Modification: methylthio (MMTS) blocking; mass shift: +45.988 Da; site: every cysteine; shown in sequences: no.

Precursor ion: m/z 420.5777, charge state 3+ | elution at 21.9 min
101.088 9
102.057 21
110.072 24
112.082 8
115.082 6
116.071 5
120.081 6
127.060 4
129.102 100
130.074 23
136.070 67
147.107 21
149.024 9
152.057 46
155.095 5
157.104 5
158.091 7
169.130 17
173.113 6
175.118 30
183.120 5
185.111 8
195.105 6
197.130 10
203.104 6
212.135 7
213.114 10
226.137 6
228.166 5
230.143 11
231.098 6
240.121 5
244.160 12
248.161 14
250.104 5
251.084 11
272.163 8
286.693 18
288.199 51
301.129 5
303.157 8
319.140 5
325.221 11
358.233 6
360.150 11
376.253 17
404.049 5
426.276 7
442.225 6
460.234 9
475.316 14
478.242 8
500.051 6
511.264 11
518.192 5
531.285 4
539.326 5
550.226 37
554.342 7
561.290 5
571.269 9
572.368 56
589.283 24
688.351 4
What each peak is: 248.161 [y2] | 376.253 [y3] | 475.316 [y4] | 572.368 [y5] | 286.693 [y5^2+] | 460.234 [b4] | 589.283 [b5] | 688.351 [b6] | 129.102 [y1-H2O] | 116.071 [y2-NH3^2+] | 442.225 [b4-H2O] | 571.269 [b5-H2O] | 561.290 [a5]
Candidates, best first:
1. KTTEEVPVKTK [firm]
Chemical formula: C55H98N14O19; Monoisotopic mass: 1258.7133 Da; Error: -1.6 ppm; Matched intensity: 31%; Bond coverage: 6 of 10; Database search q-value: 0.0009

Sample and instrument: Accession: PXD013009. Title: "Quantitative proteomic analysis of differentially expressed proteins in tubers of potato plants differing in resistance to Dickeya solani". Species: Solanum tuberosum. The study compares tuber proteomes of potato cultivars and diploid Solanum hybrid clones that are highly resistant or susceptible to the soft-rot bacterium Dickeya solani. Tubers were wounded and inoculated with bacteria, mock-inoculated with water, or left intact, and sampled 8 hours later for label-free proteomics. Proteins were cut into peptides with trypsin. The peptides were measured on Q Exactive.